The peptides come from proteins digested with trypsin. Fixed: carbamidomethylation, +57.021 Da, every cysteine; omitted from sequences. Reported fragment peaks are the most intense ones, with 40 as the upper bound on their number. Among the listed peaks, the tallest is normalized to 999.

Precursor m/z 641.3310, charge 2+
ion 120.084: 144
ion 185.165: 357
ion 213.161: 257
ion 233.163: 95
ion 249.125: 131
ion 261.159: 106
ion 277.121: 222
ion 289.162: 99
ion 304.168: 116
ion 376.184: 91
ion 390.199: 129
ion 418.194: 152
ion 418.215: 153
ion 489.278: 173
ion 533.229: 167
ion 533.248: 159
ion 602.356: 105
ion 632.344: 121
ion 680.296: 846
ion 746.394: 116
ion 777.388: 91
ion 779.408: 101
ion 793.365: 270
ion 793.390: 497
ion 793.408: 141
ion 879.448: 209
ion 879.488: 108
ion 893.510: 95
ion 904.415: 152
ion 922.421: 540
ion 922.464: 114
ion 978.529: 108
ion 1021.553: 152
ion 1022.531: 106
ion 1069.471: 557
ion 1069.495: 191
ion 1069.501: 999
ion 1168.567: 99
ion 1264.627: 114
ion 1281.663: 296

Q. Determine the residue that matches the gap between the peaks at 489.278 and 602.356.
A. Difference 113.078, in line with leucine or isoleucine (L/I) (residue mass 113.084).

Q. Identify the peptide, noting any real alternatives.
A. LVFELFDENR
Assignment confidence: 0.90
Lower-ranked matches: n/a

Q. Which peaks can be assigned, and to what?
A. 185.165 a2, 213.161 b2, 233.163 LF-CO internal, 249.125 FE-CO internal, 261.159 LF internal, 277.121 FE internal, 289.162 y2, 376.184 VFE internal, 489.278 b4, 533.229 y4, 602.356 b5, 680.296 y5, 793.390 y6, 904.415 y7-H2O, 922.421 y7, 1069.495 y8, 1168.567 y9

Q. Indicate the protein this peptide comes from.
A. E3 ubiquitin-protein ligase NEDD4 (D915_010502, A0A4E0QUV7), residues 101 to 110.